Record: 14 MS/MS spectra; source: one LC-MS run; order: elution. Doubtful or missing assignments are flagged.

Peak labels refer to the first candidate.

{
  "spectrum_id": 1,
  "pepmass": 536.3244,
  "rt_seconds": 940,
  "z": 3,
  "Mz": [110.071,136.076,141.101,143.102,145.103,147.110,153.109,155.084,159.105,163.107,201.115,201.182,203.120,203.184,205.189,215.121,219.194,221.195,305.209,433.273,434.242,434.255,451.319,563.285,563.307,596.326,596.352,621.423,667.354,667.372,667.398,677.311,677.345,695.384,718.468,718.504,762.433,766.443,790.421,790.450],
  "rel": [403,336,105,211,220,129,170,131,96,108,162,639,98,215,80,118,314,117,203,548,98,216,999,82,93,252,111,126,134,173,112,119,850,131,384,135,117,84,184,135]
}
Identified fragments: 434.255: b1, 451.319: y1, 563.307: b2, 621.423: y3, 677.345: b3, 718.468: y4, 762.433: a4, 790.421: b4
Interpretation: [iTRAQ8plex]-EQ[Deamidated]NIVPGIK[iTRAQ8plex] (about even) or [iTRAQ8plex]-EQN[Deamidated]IVPGIK[iTRAQ8plex] (about even)
The site of the modification is ambiguous.
Neutral mass: 1605.951 Da

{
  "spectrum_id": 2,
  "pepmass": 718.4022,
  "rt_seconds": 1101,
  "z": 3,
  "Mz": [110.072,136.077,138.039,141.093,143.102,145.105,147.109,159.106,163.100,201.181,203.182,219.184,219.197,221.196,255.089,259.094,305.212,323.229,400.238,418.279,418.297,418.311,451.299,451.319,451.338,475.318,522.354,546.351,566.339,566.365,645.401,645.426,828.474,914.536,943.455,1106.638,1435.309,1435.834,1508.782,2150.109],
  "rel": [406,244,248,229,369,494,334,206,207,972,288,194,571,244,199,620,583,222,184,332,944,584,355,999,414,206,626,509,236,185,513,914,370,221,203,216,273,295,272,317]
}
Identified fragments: 305.212: tag ion, 418.297: b1, 451.319: y1, 475.318: b2, 522.354: y2, 546.351: b3, 645.426: b4, 914.536: b7, 1508.782: y12
Interpretation: [iTRAQ8plex]-IGAVPN[Deamidated]GLSTDSDVAK[iTRAQ8plex] (more likely than not)
Neutral mass: 2152.185 Da

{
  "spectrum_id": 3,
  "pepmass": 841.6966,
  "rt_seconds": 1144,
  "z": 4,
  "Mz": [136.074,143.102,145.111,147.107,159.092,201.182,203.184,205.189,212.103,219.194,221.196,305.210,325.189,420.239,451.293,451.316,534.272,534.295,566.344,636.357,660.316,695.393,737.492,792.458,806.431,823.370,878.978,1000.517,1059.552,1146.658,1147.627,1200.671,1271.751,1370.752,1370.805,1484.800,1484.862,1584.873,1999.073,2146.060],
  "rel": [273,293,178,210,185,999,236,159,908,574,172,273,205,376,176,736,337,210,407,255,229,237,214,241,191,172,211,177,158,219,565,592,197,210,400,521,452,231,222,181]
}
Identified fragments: 136.074: Y immonium, 325.189: int(PNI), 451.316: y1, 566.344: y2, 636.357: b6^2, 695.393: y3, 792.458: b9^2, 806.431: y4-NH3, 1147.627: y7, 1200.671: b5, 1370.805: b7, 1999.073: b14, 2146.060: b15
Interpretation: [iTRAQ8plex]-K[iTRAQ8plex]YGQDAVNVGDEGGFAPNIQEN[Deamidated]K[iTRAQ8plex] (highly likely)
Elemental formula: C126[13C]21H231N38[15N]3O48
Precursor mass error: +1.8 ppm
Cleavages seen: 10 of 22
Neutral mass: 3362.757 Da
Residues the ladder does not order: K1-D5, N8-V9, G10-G14, P17-Q20

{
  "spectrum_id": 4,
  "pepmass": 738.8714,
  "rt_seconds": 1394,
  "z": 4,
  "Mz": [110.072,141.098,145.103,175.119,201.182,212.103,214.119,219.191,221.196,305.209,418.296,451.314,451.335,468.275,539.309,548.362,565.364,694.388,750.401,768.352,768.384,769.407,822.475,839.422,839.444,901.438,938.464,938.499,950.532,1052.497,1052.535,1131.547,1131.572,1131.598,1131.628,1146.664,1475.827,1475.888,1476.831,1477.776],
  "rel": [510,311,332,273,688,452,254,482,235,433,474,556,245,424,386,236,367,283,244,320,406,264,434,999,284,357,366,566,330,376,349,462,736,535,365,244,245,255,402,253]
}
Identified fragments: 451.314: y1, 468.275: b1, 565.364: y2, 768.384: b4, 822.475: y4, 839.422: b5, 901.438: y14^2, 938.499: b6, 1052.535: b7, 1146.664: y7
Interpretation: [iTRAQ8plex]-YGQDAVNVGDEGGFAPNIQENK[iTRAQ8plex] + a sodium ion in place of a proton (+21.982 Da) (site open) (about even)
Neutral mass: 2951.456 Da

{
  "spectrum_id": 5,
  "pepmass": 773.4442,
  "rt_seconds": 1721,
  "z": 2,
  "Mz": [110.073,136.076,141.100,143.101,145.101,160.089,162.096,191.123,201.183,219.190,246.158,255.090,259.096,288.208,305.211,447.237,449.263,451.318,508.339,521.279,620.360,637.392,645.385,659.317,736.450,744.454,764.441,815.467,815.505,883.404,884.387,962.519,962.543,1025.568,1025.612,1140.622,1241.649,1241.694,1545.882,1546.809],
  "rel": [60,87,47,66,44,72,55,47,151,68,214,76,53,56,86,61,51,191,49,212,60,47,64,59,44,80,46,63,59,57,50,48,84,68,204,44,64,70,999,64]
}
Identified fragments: 246.158: y2, 521.279: b2, 620.360: b3, 764.441: precursor-H2O^2, 1025.612: y9, 1140.622: y10, 1545.882: precursor
Interpretation: [iTRAQ8plex]-TN[Deamidated]VIPIIEDAR (about even)
Neutral mass: 1544.874 Da

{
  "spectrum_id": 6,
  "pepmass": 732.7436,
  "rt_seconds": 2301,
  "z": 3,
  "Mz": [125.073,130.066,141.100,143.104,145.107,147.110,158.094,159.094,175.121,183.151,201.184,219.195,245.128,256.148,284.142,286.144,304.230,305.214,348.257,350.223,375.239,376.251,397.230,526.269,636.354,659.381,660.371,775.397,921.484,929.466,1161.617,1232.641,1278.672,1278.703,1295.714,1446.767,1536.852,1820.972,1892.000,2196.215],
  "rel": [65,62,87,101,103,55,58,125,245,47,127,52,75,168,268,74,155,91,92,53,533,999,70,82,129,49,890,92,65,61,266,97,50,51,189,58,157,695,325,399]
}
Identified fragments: 158.094: y1-NH3, 159.094: W immonium, 175.121: y1, 245.128: y2-NH3, 284.142: int(PW), 305.214: tag ion, 348.257: a1, 375.239: y3, 376.251: b1, 526.269: int(PWLE), 659.381: b3, 660.371: y6, 775.397: y7, 929.466: y9, 1278.672: y12-NH3, 1295.714: y12, 1536.852: b11, 1820.972: y16, 2196.215: precursor
Interpretation: [iTRAQ8plex]-APWLEPLRGPN[Deamidated]GLDLSR (almost certain)
Elemental formula: C92[13C]7H158N27[15N]O28
Precursor mass error: +3.8 ppm
Cleavages seen: 8 of 16
Neutral mass: 2195.209 Da
Residues the ladder does not order: P2-W3, L4-E5, P6-R8, G9-P10, G12-D14, L15-S16

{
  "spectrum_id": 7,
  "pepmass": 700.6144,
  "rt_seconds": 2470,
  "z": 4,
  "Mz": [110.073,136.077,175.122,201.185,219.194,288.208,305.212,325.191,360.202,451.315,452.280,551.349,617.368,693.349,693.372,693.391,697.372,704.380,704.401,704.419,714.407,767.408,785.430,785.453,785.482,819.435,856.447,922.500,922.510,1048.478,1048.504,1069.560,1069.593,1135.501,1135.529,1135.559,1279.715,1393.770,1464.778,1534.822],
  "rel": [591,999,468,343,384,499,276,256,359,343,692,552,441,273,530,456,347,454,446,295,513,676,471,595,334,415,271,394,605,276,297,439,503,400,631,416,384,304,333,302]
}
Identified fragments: 110.073: H immonium, 136.077: Y immonium, 288.208: y2, 305.212: tag ion, 452.280: b1, 551.349: b2, 617.368: y5, 697.372: b9^2, 704.401: y6, 714.407: b3, 767.408: b11-H2O^2, 785.453: b4, 819.435: y7, 922.510: b5, 1048.478: y9, 1048.504: b16^2, 1069.593: b6, 1135.529: y10, 1135.559: b18^2, 1279.715: b8, 1393.770: b9, 1464.778: b10, 1534.822: b11-NH3
Interpretation: [iTRAQ8plex]-FVYAHFPINASISNN[Deamidated]N[Deamidated]SSIEIR (more likely than not) or [iTRAQ8plex]-FVYAHFPINASISN[Deamidated]NN[Deamidated]SSIEIR (less likely)
The site of the modification is ambiguous.
Neutral mass: 2798.428 Da

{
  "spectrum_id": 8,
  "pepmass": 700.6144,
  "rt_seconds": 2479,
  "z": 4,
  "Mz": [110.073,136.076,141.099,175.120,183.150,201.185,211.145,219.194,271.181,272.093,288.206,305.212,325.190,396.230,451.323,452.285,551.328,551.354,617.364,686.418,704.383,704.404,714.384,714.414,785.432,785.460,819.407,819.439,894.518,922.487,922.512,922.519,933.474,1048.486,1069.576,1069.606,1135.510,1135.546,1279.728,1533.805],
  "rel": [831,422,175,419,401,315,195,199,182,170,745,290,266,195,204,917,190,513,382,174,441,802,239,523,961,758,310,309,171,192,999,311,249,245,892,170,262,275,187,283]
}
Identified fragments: 110.073: H immonium, 136.076: Y immonium, 175.120: y1, 183.150: int(PI-CO), 211.145: int(PI), 271.181: y2-NH3, 288.206: y2, 305.212: tag ion, 325.190: int(PIN), 452.285: b1, 551.354: b2, 617.364: y5, 686.418: a3, 704.404: y6, 714.414: b3, 785.460: b4, 819.407: y7, 894.518: a5, 922.512: b5, 933.474: y8, 1048.486: y9, 1069.576: b6, 1135.510: y10, 1135.546: b18^2, 1279.728: b8, 1533.805: b11-H2O
Interpretation: [iTRAQ8plex]-FVYAHFPINASISN[Deamidated]NN[Deamidated]SSIEIR (more likely than not) or [iTRAQ8plex]-FVYAHFPINASISN[Deamidated]N[Deamidated]NSSIEIR (less likely) or [iTRAQ8plex]-FVYAHFPINASISNN[Deamidated]N[Deamidated]SSIEIR (less likely)
The site of the modification is ambiguous.
Neutral mass: 2798.428 Da

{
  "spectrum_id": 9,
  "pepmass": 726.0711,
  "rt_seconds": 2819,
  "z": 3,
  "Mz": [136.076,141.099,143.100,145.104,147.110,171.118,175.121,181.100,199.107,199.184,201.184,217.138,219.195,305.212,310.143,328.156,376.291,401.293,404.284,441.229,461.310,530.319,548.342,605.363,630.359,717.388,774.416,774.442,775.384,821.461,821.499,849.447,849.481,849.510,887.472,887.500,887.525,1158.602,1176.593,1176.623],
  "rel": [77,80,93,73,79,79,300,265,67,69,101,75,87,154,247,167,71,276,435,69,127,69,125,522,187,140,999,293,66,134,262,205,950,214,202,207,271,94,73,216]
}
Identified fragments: 175.121: y1, 305.212: tag ion, 376.291: a1, 401.293: y3, 404.284: b1, 461.310: b2, 530.319: b3-H2O, 548.342: b3, 605.363: b4, 630.359: y6, 717.388: y7, 774.416: y8, 849.447: y17-H2O^2, 849.481: b6, 887.500: y9, 1158.602: b9-H2O, 1176.623: b9
Interpretation: [iTRAQ8plex]-VGSGPFPTEILGSGGDLLR (more likely than not)
Neutral mass: 2175.191 Da

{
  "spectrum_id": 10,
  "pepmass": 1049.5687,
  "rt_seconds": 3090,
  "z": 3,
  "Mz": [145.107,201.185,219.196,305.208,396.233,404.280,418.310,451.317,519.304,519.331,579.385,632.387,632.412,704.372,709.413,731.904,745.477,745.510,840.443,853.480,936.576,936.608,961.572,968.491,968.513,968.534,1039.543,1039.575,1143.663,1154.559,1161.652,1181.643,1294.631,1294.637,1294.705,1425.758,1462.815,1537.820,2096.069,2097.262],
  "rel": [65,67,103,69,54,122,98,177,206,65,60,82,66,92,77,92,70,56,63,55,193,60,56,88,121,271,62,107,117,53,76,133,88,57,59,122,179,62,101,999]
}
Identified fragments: 305.208: tag ion, 451.317: y1, 709.413: b3, 731.904: y11^2, 840.443: b4, 853.480: y5, 968.513: b5, 1039.543: b6, 1181.643: y8, 1294.637: b9-NH3, 1294.705: y9, 1462.815: y11, 1537.820: b11
Interpretation: [iTRAQ8plex]-LYQMQANGTLLFPAIN[Deamidated]VNDSVTK[iTRAQ8plex] (about even) or [iTRAQ8plex]-LYQMQANGTLLFPAINVN[Deamidated]DSVTK[iTRAQ8plex] (about even)
The site of the modification is ambiguous.
Neutral mass: 3145.684 Da

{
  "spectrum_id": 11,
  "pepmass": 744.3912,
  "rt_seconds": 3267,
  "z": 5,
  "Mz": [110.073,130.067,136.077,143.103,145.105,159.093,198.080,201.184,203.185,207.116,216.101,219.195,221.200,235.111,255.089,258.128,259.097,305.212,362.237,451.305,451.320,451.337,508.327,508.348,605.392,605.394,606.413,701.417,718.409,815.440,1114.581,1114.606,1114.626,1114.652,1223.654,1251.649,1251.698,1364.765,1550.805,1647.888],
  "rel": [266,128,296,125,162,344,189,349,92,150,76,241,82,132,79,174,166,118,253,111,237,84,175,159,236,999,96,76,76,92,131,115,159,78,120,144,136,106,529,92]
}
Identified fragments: 110.073: H immonium, 136.077: Y immonium, 159.093: W immonium, 216.101: int(TN), 305.212: tag ion, 362.237: b1, 451.320: y1, 508.348: y2, 605.392: y3, 701.417: b4, 718.409: b11^2, 815.440: b13-H2O^2, 1114.606: b8, 1251.649: b9, 1364.765: b10, 1550.805: b12, 1647.888: b13
Interpretation: [iTRAQ8plex]-GPLENLADHLADPVNNNAWAYATNFVPGK[iTRAQ8plex] as its M+1 isotope (less likely) or [iTRAQ8plex]-GPLENLADHLADPVNNN[Deamidated]AWAYATNFVPGK[iTRAQ8plex] (less likely) or [iTRAQ8plex]-GPLENLADHLADPVNN[Deamidated]NAWAYATNFVPGK[iTRAQ8plex] (less likely) or [iTRAQ8plex]-GPLENLADHLADPVNNNAWAYATN[Deamidated]FVPGK[iTRAQ8plex] (less likely)
Neutral mass: 3716.920 Da (M+1 peak)

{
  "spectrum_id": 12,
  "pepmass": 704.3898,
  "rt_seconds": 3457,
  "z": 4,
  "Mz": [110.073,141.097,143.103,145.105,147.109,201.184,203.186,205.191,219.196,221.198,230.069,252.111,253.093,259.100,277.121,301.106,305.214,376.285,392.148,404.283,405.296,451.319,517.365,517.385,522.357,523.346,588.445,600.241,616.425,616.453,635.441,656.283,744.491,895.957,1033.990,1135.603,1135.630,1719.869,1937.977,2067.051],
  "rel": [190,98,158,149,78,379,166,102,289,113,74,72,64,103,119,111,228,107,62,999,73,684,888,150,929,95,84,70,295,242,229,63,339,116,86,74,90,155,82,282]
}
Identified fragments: 110.073: H immonium, 252.111: int(NH), 253.093: int(HN[Deamidated]), 277.121: int(FE), 305.214: tag ion, 376.285: a1, 392.148: int(FED), 404.283: b1, 451.319: y1, 517.365: b2, 522.357: y2, 588.445: a3, 635.441: y3, 744.491: b4, 895.957: b13^2, 1135.630: b7, 1719.869: b12, 1937.977: b14
Interpretation: [iTRAQ8plex]-VLVQFEDFANHN[Deamidated]AFELLAK[iTRAQ8plex] (about even) or [iTRAQ8plex]-VLVQFEDFAN[Deamidated]HNAFELLAK[iTRAQ8plex] (about even)
The site of the modification is ambiguous.
Neutral mass: 2813.530 Da

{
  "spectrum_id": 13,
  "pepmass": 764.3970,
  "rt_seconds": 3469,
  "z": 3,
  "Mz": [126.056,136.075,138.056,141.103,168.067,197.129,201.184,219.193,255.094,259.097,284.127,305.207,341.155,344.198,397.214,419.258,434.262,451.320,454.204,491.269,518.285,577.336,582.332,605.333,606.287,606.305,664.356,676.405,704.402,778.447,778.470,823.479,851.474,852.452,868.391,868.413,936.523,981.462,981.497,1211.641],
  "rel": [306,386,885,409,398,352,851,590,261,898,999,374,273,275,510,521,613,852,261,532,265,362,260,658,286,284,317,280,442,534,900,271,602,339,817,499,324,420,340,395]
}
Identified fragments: 344.198: int(FPV), 434.262: b1, 491.269: b2, 582.332: y4, 606.305: b3, 778.470: y6, 868.391: b5, 981.497: b6, 1211.641: y10
Interpretation: [iTRAQ8plex]-EGN[Deamidated]FDLVGNN[Deamidated]FPVFFIR (about even) or [iTRAQ8plex]-EGN[Deamidated]FDLVGN[Deamidated]NFPVFFIR (about even)
The site of the modification is ambiguous.
Neutral mass: 2290.169 Da

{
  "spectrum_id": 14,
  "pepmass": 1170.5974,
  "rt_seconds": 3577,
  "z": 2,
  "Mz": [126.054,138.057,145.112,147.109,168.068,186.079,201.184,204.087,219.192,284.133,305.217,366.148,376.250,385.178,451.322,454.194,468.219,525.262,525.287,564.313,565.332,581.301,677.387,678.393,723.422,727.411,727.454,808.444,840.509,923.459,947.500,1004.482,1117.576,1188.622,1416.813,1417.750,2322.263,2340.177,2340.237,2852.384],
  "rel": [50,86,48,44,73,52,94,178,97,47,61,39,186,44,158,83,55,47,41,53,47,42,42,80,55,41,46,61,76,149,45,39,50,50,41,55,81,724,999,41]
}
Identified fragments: 376.250: b1, 451.322: y1, 564.313: b3, 677.387: b4, 808.444: b5, 840.509: y4, 923.459: b6, 1417.750: y9
Interpretation: [iTRAQ8plex]-AMGIMN[Deamidated]SFIN[Deamidated]DIFEK[iTRAQ8plex] (highly likely)
Elemental formula: C91[13C]14H166N22[15N]2O31S2
Precursor mass error: -8.6 ppm
Cleavages seen: 7 of 14
Neutral mass: 2339.180 Da
Residues the ladder does not order: M2-G3, S7-D11, I12-E14

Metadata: Biological source: Arachis hypogaea. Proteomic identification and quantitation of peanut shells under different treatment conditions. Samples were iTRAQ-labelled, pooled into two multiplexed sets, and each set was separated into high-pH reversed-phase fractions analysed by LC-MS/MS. The sample: run type: fraction series; material: shell; extract: high-pH reversed-phase peptide fraction; itraq channels: mixed treatment conditions. Proteolysis: trypsin. MS/MS acquired on TripleTOF 5600.